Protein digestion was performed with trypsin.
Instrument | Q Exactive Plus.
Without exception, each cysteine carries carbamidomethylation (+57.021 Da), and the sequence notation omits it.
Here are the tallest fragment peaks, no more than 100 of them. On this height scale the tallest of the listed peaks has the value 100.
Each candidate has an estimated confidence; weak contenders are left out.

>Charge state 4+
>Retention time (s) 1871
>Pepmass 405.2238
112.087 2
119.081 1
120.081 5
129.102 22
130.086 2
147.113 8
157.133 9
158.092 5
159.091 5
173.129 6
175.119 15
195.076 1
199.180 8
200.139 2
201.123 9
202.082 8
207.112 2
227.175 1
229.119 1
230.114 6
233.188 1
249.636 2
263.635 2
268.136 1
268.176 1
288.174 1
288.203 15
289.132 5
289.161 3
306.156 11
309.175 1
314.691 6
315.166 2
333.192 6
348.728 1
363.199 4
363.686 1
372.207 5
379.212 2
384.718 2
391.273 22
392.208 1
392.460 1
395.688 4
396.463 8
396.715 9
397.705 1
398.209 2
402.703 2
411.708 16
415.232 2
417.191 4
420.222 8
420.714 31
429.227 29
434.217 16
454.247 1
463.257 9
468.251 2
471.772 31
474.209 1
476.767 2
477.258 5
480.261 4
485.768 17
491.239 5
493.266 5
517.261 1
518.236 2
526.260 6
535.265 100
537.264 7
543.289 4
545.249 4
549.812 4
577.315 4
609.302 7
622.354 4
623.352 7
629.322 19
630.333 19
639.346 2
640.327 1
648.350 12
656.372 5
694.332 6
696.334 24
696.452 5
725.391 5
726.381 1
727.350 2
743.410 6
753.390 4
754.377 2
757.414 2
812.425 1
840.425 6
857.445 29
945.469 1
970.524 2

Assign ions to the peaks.
112.087 (R-NH3 immonium), 158.092 (y1-NH3), 173.129 (int. LS-CO), 175.119 (y1), 199.180 (int. IL-CO), 201.123 (int. LS), 202.082 (int. SN), 227.175 (int. IL), 230.114 (int. TQ), 263.635 (b4-NH3²⁺), 268.136 (y4²⁺), 268.176 (b2-NH3), 289.132 (y2-NH3), 306.156 (y2), 315.166 (int. LSN), 363.199 (b6-H2O²⁺), 372.207 (b6²⁺), 417.191 (y3-NH3), 420.222 (b7-H2O²⁺), 420.714 (b7-NH3²⁺), 429.227 (b7²⁺), 434.217 (y3), 476.767 (b8-H2O²⁺), 477.258 (b8-NH3²⁺), 485.768 (b8²⁺), 518.236 (y4-NH3), 526.260 (b4-NH3), 535.265 (y4), 543.289 (b4), 630.333 (y5-H2O), 639.346 (b5-NH3), 648.350 (y5), 656.372 (b5), 725.391 (b6-H2O), 726.381 (b6-NH3), 743.410 (b6), 840.425 (b7-NH3), 857.445 (b7), 970.524 (b8)

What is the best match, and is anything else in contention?
KREELSNILTQMR
Chance of being right: 99%

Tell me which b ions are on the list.
b4, b5, b6, b7 and b8.

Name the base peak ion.
It is y4 at m/z 535.265: the last 4 residues (TQMR), charge 1+.

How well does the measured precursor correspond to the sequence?
-0.5 ppm, based on a calculated m/z of 405.2240.

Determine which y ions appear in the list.
y1, y2, y3, y4 and y5.